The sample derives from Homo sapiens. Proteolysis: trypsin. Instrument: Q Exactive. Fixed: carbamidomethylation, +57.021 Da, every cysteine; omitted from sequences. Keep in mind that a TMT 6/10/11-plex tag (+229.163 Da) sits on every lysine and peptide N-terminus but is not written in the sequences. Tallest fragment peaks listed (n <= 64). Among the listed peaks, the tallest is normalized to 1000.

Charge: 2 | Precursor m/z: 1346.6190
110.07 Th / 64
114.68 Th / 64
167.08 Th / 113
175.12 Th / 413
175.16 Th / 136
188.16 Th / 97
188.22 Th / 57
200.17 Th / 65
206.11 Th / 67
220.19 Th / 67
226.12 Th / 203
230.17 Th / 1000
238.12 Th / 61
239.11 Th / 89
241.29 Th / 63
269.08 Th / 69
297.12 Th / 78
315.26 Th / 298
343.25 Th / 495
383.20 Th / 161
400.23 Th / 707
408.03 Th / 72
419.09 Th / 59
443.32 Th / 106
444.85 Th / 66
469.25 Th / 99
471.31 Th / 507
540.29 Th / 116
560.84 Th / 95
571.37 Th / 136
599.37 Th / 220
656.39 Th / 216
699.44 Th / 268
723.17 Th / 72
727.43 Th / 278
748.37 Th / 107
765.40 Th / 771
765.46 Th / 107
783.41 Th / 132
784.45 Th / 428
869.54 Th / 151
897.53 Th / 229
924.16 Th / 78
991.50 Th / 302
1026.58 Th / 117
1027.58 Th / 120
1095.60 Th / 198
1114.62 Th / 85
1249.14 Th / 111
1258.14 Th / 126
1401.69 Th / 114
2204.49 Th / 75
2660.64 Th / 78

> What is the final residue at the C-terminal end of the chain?
Arginine (R).

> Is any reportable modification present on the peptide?
Yes, report phosphorylation on S9 and phosphorylation on S20.

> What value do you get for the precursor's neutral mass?
The value is 2691.223 Da, the product of (m/z − 1.00728) and 2.

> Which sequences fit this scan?
* LQQGAGLES[+79.9663]PQGQPEPGAAS[+79.9663]PQR	near certain

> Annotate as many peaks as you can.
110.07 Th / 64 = n/a
114.68 Th / 64 = n/a
167.08 Th / 113 = n/a
175.12 Th / 413 = y1
175.16 Th / 136 = n/a
188.16 Th / 97 = n/a
188.22 Th / 57 = n/a
200.17 Th / 65 = n/a
206.11 Th / 67 = n/a
220.19 Th / 67 = n/a
226.12 Th / 203 = PQ internal
230.17 Th / 1000 = whole tag
238.12 Th / 61 = n/a
239.11 Th / 89 = n/a
241.29 Th / 63 = n/a
269.08 Th / 69 = n/a
297.12 Th / 78 = n/a
315.26 Th / 298 = a1
343.25 Th / 495 = b1
383.20 Th / 161 = y3-NH3
400.23 Th / 707 = y3
408.03 Th / 72 = n/a
419.09 Th / 59 = n/a
443.32 Th / 106 = a2
444.85 Th / 66 = n/a
469.25 Th / 99 = y4-H3PO4
471.31 Th / 507 = b2
540.29 Th / 116 = y5-H3PO4
560.84 Th / 95 = n/a
571.37 Th / 136 = a3
599.37 Th / 220 = b3
656.39 Th / 216 = b4
699.44 Th / 268 = a5
723.17 Th / 72 = n/a
727.43 Th / 278 = b5
748.37 Th / 107 = n/a
765.40 Th / 771 = y8-H3PO4
765.46 Th / 107 = n/a
783.41 Th / 132 = n/a
784.45 Th / 428 = b6
869.54 Th / 151 = a7
897.53 Th / 229 = b7
924.16 Th / 78 = n/a
991.50 Th / 302 = y10-H3PO4
1026.58 Th / 117 = b8
1027.58 Th / 120 = b8 isotope
1095.60 Th / 198 = b9-H3PO4
1114.62 Th / 85 = n/a
1249.14 Th / 111 = n/a
1258.14 Th / 126 = n/a
1401.69 Th / 114 = y14-H3PO4
2204.49 Th / 75 = n/a
2660.64 Th / 78 = n/a

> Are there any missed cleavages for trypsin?
Zero missed sites.

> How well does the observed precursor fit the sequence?
-0.9 ppm, based on a calculated m/z of 1346.6202.

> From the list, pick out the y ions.
y1 and y3.